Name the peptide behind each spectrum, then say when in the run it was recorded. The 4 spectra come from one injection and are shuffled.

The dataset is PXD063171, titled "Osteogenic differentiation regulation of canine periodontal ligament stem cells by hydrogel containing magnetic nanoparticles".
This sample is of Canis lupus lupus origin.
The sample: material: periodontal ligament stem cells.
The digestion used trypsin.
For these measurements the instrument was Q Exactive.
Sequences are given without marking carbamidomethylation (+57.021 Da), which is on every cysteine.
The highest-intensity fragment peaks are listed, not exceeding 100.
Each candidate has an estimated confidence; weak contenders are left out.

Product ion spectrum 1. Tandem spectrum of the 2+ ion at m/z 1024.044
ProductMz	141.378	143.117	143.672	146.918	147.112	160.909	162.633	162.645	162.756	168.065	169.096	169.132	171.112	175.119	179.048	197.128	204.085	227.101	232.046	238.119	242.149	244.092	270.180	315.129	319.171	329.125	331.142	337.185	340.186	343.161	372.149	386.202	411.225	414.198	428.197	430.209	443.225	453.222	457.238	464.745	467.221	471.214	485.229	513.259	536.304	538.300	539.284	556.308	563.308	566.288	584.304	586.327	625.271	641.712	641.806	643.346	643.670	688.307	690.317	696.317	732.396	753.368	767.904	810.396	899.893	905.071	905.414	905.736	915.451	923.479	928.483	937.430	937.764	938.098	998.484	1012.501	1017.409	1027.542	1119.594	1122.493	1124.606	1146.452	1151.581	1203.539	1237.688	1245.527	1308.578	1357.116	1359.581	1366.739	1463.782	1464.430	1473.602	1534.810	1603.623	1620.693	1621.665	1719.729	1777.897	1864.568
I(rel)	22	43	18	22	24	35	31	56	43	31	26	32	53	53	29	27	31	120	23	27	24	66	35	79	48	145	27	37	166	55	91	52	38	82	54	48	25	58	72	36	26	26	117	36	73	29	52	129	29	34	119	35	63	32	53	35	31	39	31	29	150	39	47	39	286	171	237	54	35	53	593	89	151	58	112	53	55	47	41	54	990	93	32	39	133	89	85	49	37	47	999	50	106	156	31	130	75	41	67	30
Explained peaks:
m/z 1463.782: y15
m/z 1124.606: y12
m/z 928.483: y10
m/z 340.186: internal PEL
m/z 1534.810: y16
m/z 732.396: y15^2
m/z 1237.688: y13
m/z 556.308: a7
m/z 227.101: internal PE
m/z 584.304: b7
m/z 315.129: internal N[Deamidated]GAA
m/z 536.304: internal PELPV
m/z 1777.897: y19
m/z 244.092: internal N[Deamidated]GA
m/z 343.161: internal VN[Deamidated]GA
m/z 175.119: y1
m/z 923.479: b10
m/z 171.112: b2
m/z 319.171: y3
m/z 767.904: y16^2
m/z 1366.739: y14
m/z 1027.542: y11
m/z 143.117: a2
m/z 1119.594: b12
m/z 810.396: b9
m/z 411.225: internal APEL
m/z 513.259: b6
m/z 586.327: y6
m/z 643.346: y7
m/z 270.180: b3
m/z 566.288: b7-H2O
m/z 169.132: internal PV-CO
m/z 197.128: internal PV
m/z 169.096: internal AP
Top candidate: GIVN[Deamidated]GAAPELPVPTSGPVAGSR (0.98)
Retention time: 35.1 min

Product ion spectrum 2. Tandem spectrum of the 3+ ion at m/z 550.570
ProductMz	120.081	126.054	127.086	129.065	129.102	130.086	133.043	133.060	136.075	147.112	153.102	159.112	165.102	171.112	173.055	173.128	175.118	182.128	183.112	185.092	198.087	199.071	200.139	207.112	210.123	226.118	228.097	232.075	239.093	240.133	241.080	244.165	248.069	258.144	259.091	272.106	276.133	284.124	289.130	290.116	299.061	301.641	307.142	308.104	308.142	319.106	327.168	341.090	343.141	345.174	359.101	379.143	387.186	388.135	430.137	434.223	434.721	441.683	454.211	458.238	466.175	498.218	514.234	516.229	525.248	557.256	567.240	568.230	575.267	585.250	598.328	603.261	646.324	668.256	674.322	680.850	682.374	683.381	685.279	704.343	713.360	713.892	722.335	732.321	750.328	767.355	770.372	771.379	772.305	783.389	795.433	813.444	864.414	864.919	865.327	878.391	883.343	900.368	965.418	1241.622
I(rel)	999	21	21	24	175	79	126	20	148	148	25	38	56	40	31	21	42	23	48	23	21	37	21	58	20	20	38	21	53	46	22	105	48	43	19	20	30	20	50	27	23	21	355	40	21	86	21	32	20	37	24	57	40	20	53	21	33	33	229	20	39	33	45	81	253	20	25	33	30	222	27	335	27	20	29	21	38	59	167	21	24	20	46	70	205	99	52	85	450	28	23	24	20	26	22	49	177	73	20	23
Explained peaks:
m/z 120.081: imm F
m/z 772.305: y6
m/z 307.142: y2
m/z 603.261: b5
m/z 525.248: y4
m/z 454.211: y3
m/z 585.250: b5-H2O
m/z 750.328: b6
m/z 883.343: y7-NH3
m/z 129.102: y1-H2O
m/z 685.279: y5
m/z 147.112: y1
m/z 133.043: imm C(cam)
m/z 319.106: internal SCA
m/z 516.229: b4
m/z 130.086: y1-NH3
m/z 900.368: y7
m/z 732.321: b6-H2O
m/z 379.143: internal CAF
m/z 289.130: y2-H2O
m/z 878.391: b7
m/z 248.069: internal SC
m/z 240.133: b2-H2O
m/z 722.335: a6
m/z 258.144: b2
m/z 387.186: b3
m/z 308.104: internal FC
m/z 466.175: internal SCAF
m/z 441.683: y7-H2O^2
m/z 498.218: b4-H2O
m/z 575.267: a5
m/z 276.133: internal FQ
m/z 290.116: y2-NH3
m/z 185.092: b3-H2O^2
m/z 241.080: internal EE-H2O
m/z 232.075: internal CA
m/z 343.141: y5^2
m/z 388.135: internal EEE
m/z 668.256: y5-NH3
m/z 965.418: b8
m/z 259.091: internal EE
Top candidate: KEEESFQSCAFCK (0.99)
Retention time: 11.8 min

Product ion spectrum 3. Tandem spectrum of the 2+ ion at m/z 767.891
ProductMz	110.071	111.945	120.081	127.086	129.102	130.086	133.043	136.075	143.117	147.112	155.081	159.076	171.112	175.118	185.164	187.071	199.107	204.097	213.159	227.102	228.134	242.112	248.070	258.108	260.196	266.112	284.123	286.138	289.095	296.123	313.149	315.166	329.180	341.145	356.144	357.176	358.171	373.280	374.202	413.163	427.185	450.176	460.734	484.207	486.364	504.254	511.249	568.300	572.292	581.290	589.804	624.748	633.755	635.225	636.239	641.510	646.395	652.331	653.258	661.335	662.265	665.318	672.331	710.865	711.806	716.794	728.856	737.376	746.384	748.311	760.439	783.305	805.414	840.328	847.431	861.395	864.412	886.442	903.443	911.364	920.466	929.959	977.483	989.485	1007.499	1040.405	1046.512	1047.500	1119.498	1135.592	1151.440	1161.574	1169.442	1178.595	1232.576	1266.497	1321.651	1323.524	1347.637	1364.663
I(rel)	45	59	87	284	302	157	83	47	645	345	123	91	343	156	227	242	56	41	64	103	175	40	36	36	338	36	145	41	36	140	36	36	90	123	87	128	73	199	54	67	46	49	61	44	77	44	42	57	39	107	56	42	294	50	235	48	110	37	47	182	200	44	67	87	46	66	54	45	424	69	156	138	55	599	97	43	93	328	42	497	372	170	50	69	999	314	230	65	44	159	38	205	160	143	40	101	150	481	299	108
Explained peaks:
m/z 1007.499: y8
m/z 143.117: a2
m/z 920.466: y7
m/z 147.112: y1
m/z 171.112: b2
m/z 260.196: y2
m/z 129.102: y1-H2O
m/z 1347.637: y11-NH3
m/z 1161.574: y9-NH3
m/z 373.280: y3
m/z 228.134: b3
m/z 130.086: y1-NH3
m/z 760.439: y6
m/z 1178.595: y9
m/z 357.176: b4
m/z 646.395: y5
m/z 1364.663: y11
m/z 581.290: y9-NH3^2
m/z 329.180: a4
m/z 133.043: imm C(cam)
m/z 486.364: y4
m/z 358.171: internal GEK[Carbamyl]
m/z 989.485: y8-H2O
m/z 460.734: y7^2
m/z 589.804: y9^2
m/z 504.254: y8^2
m/z 511.249: b5-NH3
m/z 903.443: y7-NH3
m/z 286.138: internal VGE
Top candidate: AVGEK[Carbamyl]SCNCLLLK (0.90)
Retention time: 16.6 min

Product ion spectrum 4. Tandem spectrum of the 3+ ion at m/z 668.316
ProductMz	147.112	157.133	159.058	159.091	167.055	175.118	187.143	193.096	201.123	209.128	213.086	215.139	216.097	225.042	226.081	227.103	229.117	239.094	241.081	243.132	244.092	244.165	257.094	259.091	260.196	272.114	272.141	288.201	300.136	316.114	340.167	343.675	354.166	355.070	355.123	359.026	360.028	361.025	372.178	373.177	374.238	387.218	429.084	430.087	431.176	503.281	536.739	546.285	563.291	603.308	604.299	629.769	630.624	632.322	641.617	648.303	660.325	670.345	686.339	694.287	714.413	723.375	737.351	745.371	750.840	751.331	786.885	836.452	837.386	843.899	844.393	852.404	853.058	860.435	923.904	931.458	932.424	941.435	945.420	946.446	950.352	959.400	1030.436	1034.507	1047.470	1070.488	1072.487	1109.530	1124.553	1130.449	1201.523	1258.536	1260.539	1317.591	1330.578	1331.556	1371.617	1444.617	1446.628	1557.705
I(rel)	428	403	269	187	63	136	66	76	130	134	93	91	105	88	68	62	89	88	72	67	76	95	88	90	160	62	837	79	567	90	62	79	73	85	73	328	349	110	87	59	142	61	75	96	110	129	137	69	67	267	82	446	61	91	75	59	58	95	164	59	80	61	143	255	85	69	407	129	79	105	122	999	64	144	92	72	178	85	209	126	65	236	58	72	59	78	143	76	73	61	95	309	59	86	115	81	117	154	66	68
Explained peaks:
m/z 852.404: y14^2
m/z 272.141: a2
m/z 300.136: b2
m/z 629.769: b10^2
m/z 147.112: y1
m/z 786.885: y13^2
m/z 1258.536: b10
m/z 932.424: y15^2
m/z 686.339: b5
m/z 260.196: y2
m/z 860.435: y7
m/z 737.351: y12^2
m/z 374.238: y3
m/z 536.739: b8^2
m/z 201.123: internal DL-CO
m/z 503.281: y4
m/z 844.393: y14-NH3^2 isotope
m/z 1371.617: b11
m/z 431.176: b3
m/z 216.097: internal EN-CO
m/z 843.899: y14-NH3^2
m/z 923.904: y15-NH3^2
m/z 215.139: internal LE-CO
m/z 632.322: y5
m/z 316.114: internal EAD
m/z 259.091: internal EE
m/z 229.117: internal DL
m/z 372.178: internal LEE
m/z 1317.591: y11
m/z 750.840: b12^2
m/z 343.675: b5^2
m/z 244.092: internal EN
m/z 354.166: internal LEE-H2O
m/z 241.081: internal EE-H2O
m/z 226.081: internal EN-H2O
m/z 243.132: internal LE
m/z 387.218: internal MVR
Top candidate: [Delta:H(2)C(2)]-LCMVRPCEADLEENIK (0.85)
Retention time: 26.9 min